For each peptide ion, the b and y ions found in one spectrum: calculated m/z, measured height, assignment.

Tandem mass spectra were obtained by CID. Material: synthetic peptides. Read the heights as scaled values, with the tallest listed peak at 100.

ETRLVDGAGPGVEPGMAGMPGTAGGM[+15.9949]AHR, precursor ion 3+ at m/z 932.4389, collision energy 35
• 312.178 <1> y2
• 357.693 <2> b6++
• 383.215 <4> y3
• 386.203 <2> b7++
• 387.199 <1> b3
• 421.722 <2> b8++
• 437.203 <2> y9++
• 485.730 <39> y10++
• 498.759 <2> b10++
• 500.283 <3> b4
• 527.270 <4> b11++
• 551.250 <4> y11++
• 576.804 <2> b12++
• 579.761 <4> y12++
• 587.272 <4> y5
• 599.351 <7> b5
• 615.279 <3> y13++
• 641.325 <5> b13++
• 644.293 <10> y6
• 680.800 <3> y14++
• 689.852 <2> b14++
• 709.310 <3> y15++
• 714.378 <31> b6
• 715.330 <16> y7
• 718.362 <5> b15++
• 757.837 <67> y16++
• 771.400 <6> b7
• 783.883 <8> b16++
• 816.378 <8> y8
• 819.401 <10> b17++
• 822.358 <5> y17++
• 842.437 <20> b8
• 847.912 <28> b18++
• 871.892 <9> y18++
• 873.400 <9> y9
• 899.458 <18> b9
• 900.403 <27> y19++
• 913.432 <44> b19++
• 948.929 <7> y20++
• 961.959 <2> b20++
• 970.452 <100> y10
• 977.440 <16> y21++
• 990.469 <2> b21++
• 996.511 <3> b10
• 1012.959 <4> y22++
• 1040.993 <3> b22++
• 1041.469 <40> y23++
• 1053.532 <7> b11
• 1076.512 <4> b23++
• 1098.983 <8> y24++
• 1101.493 <10> y11
• 1105.022 <1> b24++
• 1133.533 <3> b25++
• 1148.517 <4> y25++
• 1152.601 <18> b12
• 1158.514 <18> y12
• 1205.059 <3> y26++
• 1207.051 <3> b26++
• 1229.551 <8> y13
• 1281.643 <44> b13
• 1311.099 <4> b28++
• 1333.633 <2> y28++
• 1360.592 <2> y14
• 1435.718 <1> b15
• 1514.666 <14> y16
• 1566.758 <2> b16
• 1637.795 <2> b17
• 1643.709 <4> y17
• 1694.817 <3> b18
• 1825.857 <12> b19

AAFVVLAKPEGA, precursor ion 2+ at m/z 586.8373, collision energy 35
• 290.150 <10> b3
• 373.172 <54> y4
• 389.218 <24> b4
• 442.266 <2> y9++
• 449.281 <2> b9++
• 488.287 <41> b5
• 501.267 <88> y5
• 513.803 <10> b10++
• 515.800 <12> y10++
• 542.313 <12> b11++
• 551.319 <4> y11++
• 572.304 <72> y6
• 601.371 <52> b6
• 672.408 <100> b7
• 685.388 <59> y7
• 784.456 <40> y8
• 800.503 <43> b8
• 883.525 <7> y9
• 1026.598 <11> b10
• 1030.593 <2> y10

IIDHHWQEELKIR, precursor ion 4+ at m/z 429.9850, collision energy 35
• 227.175 <5> b2
• 265.195 <14> y4++
• 288.203 <5> y2
• 308.664 <1> b5++
• 329.716 <1> y5++
• 342.202 <3> b3
• 367.873 <2> y8+++
• 401.703 <3> b6++
• 413.560 <9> y9+++
• 416.298 <3> y3
• 458.267 <1> y7++
• 459.246 <40> y10+++
• 497.588 <100> y11+++
• 529.382 <24> y4
• 535.283 <51> y12+++
• 551.306 <7> y8++
• 594.775 <15> b9++
• 616.320 <3> b5
• 619.836 <9> y9++

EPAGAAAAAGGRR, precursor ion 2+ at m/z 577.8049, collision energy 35
• 175.119 <2> y1
• 429.239 <3> y10++
• 445.263 <1> y4
• 464.757 <5> y11++
• 513.284 <100> y12++
• 516.300 <1> y5
• 658.374 <1> y7
• 729.411 <1> y8
• 980.491 <5> b12

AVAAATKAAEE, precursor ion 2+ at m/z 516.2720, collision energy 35
• 148.060 <18> y1
• 171.113 <18> b2
• 242.150 <29> b3
• 277.103 <24> y2
• 313.187 <29> b4
• 348.140 <12> y3
• 384.224 <53> b5
• 419.177 <18> y4
• 431.219 <29> y9++
• 442.745 <29> b10++
• 480.753 <6> y10++
• 485.272 <29> b6
• 547.272 <29> y5
• 613.367 <18> b7
• 648.320 <100> y6
• 684.404 <18> b8
• 719.357 <76> y7
• 755.441 <88> b9
• 790.394 <41> y8
• 861.431 <88> y9
• 884.484 <76> b10

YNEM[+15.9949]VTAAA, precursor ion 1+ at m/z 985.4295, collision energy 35
• 554.192 <6> b4
• 653.260 <13> b5
• 708.323 <3> y7
• 754.308 <10> b6
• 825.345 <67> b7
• 896.382 <100> b8

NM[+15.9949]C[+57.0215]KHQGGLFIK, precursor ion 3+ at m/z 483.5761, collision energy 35
• 147.113 <7> y1
• 260.197 <7> y2
• 262.086 <14> b2
• 289.189 <5> y5++
• 317.700 <7> y6++
• 344.139 <7> b5++
• 381.729 <9> y7++
• 407.265 <12> y3
• 408.168 <26> b6++
• 436.679 <9> b7++
• 450.259 <79> y8++
• 465.189 <49> b8++
• 514.306 <12> y9++
• 520.349 <5> y4
• 521.732 <12> b9++
• 550.211 <7> b4
• 577.371 <9> y5
• 594.321 <100> y10++
• 595.266 <65> b10++
• 634.392 <47> y6
• 651.808 <77> b11++
• 667.839 <28> y11++
• 687.270 <2> b5
• 762.451 <14> y7
• 899.510 <5> y8
• 1042.456 <2> b9

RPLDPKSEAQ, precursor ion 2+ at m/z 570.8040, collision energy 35
• 218.114 <2> y2
• 254.161 <2> b2
• 330.172 <6> y6++
• 347.156 <2> y3
• 367.245 <5> b3
• 434.188 <4> y4
• 462.251 <4> b8++
• 482.272 <100> b4
• 492.753 <27> y9++
• 497.769 <11> b9++
• 562.283 <42> y5
• 579.325 <2> b5
• 659.336 <87> y6
• 707.420 <5> b6
• 794.452 <1> b7
• 923.495 <4> b8
• 984.500 <4> y9
• 994.532 <3> b9

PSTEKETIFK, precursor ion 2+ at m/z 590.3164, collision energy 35
• 185.092 <9> b2
• 272.142 <2> b5++
• 286.140 <5> b3
• 294.181 <39> y2
• 383.229 <4> y6++
• 387.187 <5> b7++
• 407.265 <7> y3
• 415.182 <18> b4
• 443.729 <4> b8++
• 447.750 <4> y7++
• 498.274 <48> y8++
• 508.313 <36> y4
• 517.264 <11> b9++
• 541.790 <100> y9++
• 543.277 <16> b5
• 637.356 <30> y5
• 672.320 <14> b6
• 765.451 <57> y6
• 773.368 <7> b7
• 886.452 <48> b8
• 894.493 <34> y7
• 995.541 <46> y8
• 1033.520 <54> b9
• 1082.573 <23> y9